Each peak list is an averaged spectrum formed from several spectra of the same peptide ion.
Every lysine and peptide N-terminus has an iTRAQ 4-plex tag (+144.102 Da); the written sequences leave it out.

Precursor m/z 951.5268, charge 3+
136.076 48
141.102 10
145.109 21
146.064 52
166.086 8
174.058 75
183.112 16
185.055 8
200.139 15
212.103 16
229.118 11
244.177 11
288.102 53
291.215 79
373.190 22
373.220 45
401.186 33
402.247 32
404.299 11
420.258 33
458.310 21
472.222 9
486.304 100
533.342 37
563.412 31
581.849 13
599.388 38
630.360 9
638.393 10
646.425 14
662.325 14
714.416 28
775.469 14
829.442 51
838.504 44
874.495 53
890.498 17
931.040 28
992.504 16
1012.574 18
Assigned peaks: y1 +K (291.215), y2 +E (420.258), y3 +I (533.342), y4 +I (646.425), y5 +E (775.469), y6 +D (890.498), y7++ +K (581.849), y8++ +I (638.393), y12++ (874.495), y13++ +L (931.040), y14++ +Y (1012.574), b1 +V (244.177), b2 +E (373.220), b3 +L (486.304), b4 +I (599.388), b5 +D (714.416), b6 +D (829.442), b7 +Y (992.504), y2-H2O (402.247), a3 (458.310), internal PN (212.103), internal ID (229.118), internal IKDE (630.360), imm Y (136.076), cleaved tag (145.109)
Matches: {"VELIDDYLPNNFIKDEIIEK": 0.99}
PTMs: only the fixed ones | Chemical formula: C123[13C]9H210N27[15N]3O39 | Matched intensity: 66% | Bonds covered: 16 of 19

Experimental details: Sampled organism(s): Plasmodium falciparum. The fragmentation method was HCD.